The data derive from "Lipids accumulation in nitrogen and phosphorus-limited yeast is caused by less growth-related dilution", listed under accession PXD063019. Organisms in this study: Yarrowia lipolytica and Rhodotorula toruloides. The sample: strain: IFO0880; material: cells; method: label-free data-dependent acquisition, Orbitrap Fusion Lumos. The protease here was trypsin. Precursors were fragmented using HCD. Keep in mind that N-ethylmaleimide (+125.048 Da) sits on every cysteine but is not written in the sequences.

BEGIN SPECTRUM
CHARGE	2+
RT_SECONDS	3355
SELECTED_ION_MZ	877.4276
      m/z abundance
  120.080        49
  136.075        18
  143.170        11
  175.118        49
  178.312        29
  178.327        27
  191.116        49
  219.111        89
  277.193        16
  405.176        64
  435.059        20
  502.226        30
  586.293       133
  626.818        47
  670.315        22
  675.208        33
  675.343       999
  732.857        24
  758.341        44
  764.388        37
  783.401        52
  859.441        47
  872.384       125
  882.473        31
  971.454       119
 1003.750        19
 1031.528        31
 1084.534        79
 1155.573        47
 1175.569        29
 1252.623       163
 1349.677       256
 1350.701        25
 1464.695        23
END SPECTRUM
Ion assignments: 175.118 = y1, 586.293 = y6, 758.341 = y8, 872.384 = y9, 971.454 = y10, 1084.534 = y11, 1155.573 = y12, 1252.623 = y13, 626.818 = y13^2, 1349.677 = y14, 675.343 = y14^2, 732.857 = y15^2, 219.111 = b2, 405.176 = b4, 502.226 = b5, 670.315 = b7, 783.401 = b8, 882.473 = b9, 1464.695 = b16, 191.116 = a2, 120.080 = imm. F
Top candidate: FAADPPALVNGDGPAADR [99%]
Elemental formula: C76H116N22O26
Monoisotopic mass: 1752.8431 Da
Intensity explained: 88%
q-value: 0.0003
Neutral mass: 1752.841 Da
Residues the ladder does not order: F1-A2, G11-D12, G13-A16